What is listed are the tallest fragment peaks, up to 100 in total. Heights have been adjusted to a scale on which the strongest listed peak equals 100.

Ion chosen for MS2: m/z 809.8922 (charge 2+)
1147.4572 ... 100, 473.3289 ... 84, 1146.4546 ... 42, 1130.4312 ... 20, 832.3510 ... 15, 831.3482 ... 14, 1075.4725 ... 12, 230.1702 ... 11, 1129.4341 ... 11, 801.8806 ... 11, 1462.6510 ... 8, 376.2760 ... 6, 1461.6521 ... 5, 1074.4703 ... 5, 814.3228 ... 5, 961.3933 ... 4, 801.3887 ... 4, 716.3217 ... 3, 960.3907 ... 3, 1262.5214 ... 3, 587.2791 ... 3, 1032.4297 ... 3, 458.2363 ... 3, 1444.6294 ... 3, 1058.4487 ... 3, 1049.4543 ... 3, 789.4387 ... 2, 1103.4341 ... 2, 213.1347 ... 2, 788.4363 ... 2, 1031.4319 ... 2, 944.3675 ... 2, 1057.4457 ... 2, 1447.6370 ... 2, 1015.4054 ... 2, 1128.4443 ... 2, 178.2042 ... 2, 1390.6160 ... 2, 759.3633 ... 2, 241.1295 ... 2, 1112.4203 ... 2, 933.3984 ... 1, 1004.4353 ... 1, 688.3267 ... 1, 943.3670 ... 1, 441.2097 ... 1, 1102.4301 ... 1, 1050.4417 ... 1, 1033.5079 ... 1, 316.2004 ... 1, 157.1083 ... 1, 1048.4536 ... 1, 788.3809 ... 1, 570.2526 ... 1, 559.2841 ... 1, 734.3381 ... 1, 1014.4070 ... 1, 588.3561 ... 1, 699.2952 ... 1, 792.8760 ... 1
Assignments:
ion	m/z
y1 +K[TMT6plex]	376.2760
y2 +P	473.3289
y3 +D	588.3561
y5 +EA	788.4363
b4	458.2363
b5 +E	587.2791
b6 +E	716.3217
b7 +D	831.3482
b8 +E	960.3907
b9 +A	1031.4319
b10 +D	1146.4546
b2-NH3	241.1295
b4-NH3	441.2097
b5-NH3	570.2526
b6-NH3	699.2952
b7-NH3	814.3228
b8-NH3	943.3670
b9-NH3	1014.4070
b10-H2O	1128.4443
b10-NH3	1129.4341
a5	559.2841
a6	688.3267
tag ion	230.1702
Rank 1: RTAEEEDEADPK[TMT6plex]
Probability correct: 0.99
Modifications: a TMT 6/10/11-plex tag on K12
Theoretical neutral mass: 1617.7685 Da
Backbone bonds with an ion: 8 of 11
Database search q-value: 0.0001
Neutral mass: 1617.770 Da
Order not shown by the fragments: R1-E4

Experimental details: The sample was sourced from Mus musculus. Experimental condition: run type: fraction series; material: liver; genotype: Hlcs floxed; time: 24 h fasted; tmt mix: eGFP-injected control and iCre-injected Hlcs liver knockout; fraction: 1. The proteins underwent trypsin digestion. Fragmentation by HCD; spectra measured on Orbitrap Fusion Lumos.